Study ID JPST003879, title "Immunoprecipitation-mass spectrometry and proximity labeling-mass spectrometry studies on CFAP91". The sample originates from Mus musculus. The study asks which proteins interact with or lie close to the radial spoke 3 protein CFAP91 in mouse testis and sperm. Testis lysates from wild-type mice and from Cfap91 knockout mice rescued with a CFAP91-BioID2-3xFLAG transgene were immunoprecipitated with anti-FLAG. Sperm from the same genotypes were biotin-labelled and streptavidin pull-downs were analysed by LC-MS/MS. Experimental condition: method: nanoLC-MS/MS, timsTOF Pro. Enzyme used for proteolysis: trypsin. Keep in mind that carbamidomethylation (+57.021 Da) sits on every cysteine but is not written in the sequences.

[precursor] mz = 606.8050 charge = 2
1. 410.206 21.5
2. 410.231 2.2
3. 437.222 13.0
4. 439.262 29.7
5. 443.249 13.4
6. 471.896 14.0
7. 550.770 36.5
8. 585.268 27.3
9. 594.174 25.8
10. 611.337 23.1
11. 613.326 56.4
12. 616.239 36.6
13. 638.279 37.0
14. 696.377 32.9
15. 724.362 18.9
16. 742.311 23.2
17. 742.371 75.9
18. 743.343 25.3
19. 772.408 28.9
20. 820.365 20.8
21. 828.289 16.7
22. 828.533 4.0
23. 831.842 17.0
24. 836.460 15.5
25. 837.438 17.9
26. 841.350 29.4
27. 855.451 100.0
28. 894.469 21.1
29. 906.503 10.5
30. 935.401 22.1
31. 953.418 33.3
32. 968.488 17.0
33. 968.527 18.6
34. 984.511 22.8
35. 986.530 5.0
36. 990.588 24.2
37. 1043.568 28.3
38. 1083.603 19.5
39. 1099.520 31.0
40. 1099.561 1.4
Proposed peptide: LDEIEEHSIK, almost certain, 99%
Mods: none
Molecular formula: C52H85N13O20
Calculated mass: 1211.6034 Da
Mass error: -6.5 ppm
Backbone bonds with an ion: 6 of 9
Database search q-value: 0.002
From protein: Septin-2 (Septin2, P42208)
Protein positions: 200-209
Protein's organism: Mus musculus
Precursor neutral mass: 1211.595 Da
Peptide ends: one end was not made by the enzyme
Stretches of unproven order: E6-S8, I9-K10
Labelled peaks: {"613.326": "y5", "724.362": "y6-H2O", "742.371": "y6", "837.438": "y7-H2O", "855.451": "y7", "935.401": "b8-H2O", "953.418": "b8", "984.511": "y8", "1099.520": "y9"}